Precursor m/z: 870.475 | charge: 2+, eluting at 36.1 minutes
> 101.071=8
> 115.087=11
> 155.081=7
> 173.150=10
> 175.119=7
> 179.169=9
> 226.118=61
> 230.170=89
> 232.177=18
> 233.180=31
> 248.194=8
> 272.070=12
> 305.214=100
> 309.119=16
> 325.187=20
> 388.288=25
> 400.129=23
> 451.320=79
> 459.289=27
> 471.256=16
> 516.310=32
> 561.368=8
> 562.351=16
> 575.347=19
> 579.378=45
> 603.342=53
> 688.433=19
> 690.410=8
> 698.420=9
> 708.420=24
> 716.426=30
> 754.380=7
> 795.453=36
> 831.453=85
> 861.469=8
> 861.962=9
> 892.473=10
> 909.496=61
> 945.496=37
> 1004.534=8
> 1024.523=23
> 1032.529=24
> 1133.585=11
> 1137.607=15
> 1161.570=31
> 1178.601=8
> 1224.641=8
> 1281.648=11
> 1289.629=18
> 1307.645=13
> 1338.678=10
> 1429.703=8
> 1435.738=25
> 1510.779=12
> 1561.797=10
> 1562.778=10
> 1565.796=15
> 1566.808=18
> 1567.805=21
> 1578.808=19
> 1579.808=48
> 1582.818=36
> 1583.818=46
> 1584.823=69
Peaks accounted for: y1 = 451.320, y2 = 579.378, y3 = 708.420, y4 = 795.453, y5 = 909.496, y6 = 1024.523, y7 = 1137.607, y8 = 1224.641, y10 = 1338.678, b2 = 459.289, b3 = 516.310, b4 = 603.342, b5 = 716.426, b6 = 831.453, b7 = 945.496, b8 = 1032.529, b9 = 1161.570, b10 = 1289.629, y2-H2O = 561.368, y2-NH3 = 562.351, y3-H2O = 690.410, y5-NH3 = 892.473, b5-H2O = 698.420, a4 = 575.347, a5 = 688.433, a8 = 1004.534, precursor-H2O++ = 861.469, precursor-NH3++ = 861.962, Q immonium = 101.071, tag ion = 305.214
Possible peptides: {"[TMTpro]-PGGSLDNSEQK[TMTpro]": "99%"}
PTMs: a TMTpro tag on the N-terminus and a TMTpro tag on K11
Formula: C61[13C]14H124N16[15N]4O26
Intensity explained: 53%
Bond coverage: 10 of 10
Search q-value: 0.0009
Species: Homo sapiens

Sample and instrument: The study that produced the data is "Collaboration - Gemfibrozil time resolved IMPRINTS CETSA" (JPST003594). The sample was taken from Homo sapiens. The sample: strain: PC3; fraction: 7. Proteins were digested with trypsin. Data were collected with HCD fragmentation on Q Exactive.